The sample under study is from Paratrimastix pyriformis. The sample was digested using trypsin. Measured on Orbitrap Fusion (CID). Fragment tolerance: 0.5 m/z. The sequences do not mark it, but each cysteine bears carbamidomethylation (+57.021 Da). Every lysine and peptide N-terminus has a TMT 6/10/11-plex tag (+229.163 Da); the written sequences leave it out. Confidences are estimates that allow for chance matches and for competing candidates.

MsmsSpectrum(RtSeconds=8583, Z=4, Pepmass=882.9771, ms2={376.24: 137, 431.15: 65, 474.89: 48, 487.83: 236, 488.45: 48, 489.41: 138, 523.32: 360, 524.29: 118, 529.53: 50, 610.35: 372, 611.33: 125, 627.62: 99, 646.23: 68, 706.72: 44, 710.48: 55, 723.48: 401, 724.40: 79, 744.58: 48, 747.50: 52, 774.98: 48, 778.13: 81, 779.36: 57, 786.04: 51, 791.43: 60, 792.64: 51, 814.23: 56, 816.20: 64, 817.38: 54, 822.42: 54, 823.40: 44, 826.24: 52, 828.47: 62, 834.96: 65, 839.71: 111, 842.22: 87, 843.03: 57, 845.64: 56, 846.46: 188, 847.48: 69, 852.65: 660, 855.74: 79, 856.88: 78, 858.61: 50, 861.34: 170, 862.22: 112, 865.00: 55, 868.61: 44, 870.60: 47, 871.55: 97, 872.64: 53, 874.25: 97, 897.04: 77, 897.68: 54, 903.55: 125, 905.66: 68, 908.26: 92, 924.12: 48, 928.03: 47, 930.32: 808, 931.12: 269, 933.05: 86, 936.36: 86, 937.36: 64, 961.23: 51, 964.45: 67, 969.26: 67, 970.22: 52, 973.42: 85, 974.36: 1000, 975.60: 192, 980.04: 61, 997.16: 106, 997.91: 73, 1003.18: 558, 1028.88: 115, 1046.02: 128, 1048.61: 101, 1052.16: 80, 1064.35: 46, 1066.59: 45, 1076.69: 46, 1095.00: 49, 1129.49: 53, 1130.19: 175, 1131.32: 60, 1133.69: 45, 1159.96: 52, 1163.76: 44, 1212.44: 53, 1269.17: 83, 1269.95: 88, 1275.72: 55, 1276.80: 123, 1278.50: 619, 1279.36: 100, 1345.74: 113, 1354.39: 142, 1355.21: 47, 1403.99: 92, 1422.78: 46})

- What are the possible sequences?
    QCGASQIPSIDSVELFKDDGTVISFK [99%]

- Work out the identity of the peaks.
  376.24 [y1], 523.32 [y2], 610.35 [y3], 723.48 [y4], 822.42 [y5], 1028.88 [y14²⁺], 1278.50 [y19²⁺], 852.65 [y19³⁺], 933.05 [y21³⁺], 646.23 [b4], 861.34 [b6], 974.36 [b7], 487.83 [b7²⁺], 908.26 [b15²⁺], 1354.39 [b21²⁺], 1403.99 [b22²⁺], 1269.17 [y19-H2O²⁺], 778.13 [b13-H2O²⁺], 524.29 [y2 iso1], 611.33 [y3 iso1], 724.40 [y4 iso1], 862.22 [b6 iso1]

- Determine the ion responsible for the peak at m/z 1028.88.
  m/z: 1028.88 | Ion: y14²⁺ | Description: the last 14 residues (VELFKDDGTVISFK), charge 2+

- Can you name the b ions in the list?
  b4, b6, b7, b15, b21 and b22.

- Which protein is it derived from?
  Nascent polypeptide-associated complex subunit beta (PAPYR_10044, A0ABQ8U6W8), residues 51 to 76.